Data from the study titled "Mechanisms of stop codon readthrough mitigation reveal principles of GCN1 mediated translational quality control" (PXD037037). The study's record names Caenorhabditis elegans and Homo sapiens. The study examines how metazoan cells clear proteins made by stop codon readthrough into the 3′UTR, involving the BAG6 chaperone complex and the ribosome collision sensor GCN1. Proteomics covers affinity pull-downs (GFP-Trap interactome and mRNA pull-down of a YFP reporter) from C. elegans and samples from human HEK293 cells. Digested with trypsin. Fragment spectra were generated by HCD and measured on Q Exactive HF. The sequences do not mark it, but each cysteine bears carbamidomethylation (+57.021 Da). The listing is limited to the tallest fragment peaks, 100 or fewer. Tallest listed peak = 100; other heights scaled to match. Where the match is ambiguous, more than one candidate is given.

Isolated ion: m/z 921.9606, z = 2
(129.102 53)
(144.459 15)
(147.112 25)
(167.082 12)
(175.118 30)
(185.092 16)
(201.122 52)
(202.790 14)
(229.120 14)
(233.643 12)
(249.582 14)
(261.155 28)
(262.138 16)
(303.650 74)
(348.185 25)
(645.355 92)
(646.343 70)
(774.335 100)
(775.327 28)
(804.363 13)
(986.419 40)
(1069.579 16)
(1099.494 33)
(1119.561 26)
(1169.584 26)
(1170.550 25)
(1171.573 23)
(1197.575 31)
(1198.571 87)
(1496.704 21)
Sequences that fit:
* GASGTREDPN[+0.9840]LVPSISNK (confidence 90%)
Modifications: deamidation on N10 | Chemical formula: C76H127N23O30 | Precursor mass error: -2.9 ppm | Cleavages seen: 7 of 17 | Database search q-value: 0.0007 | Source protein: Cytochrome c oxidase subunit 5B, mitochondrial (COX5B, P10606) | Location: 69-86 | Organism: Homo sapiens
Marked peaks:
mz,ion
147.112,y1 +K
261.155,y2 +N
348.185,y3 +S
645.355,y6 +PSI
1069.579,y10
774.335,b8
986.419,b10 +PN[+0.9840]
1099.494,b11 +L
1198.571,b12 +V
129.102,y1-H2O
167.082,int. PS-H2O
185.092,int. PS
201.122,int. SI
229.120,int. N[+0.9840]L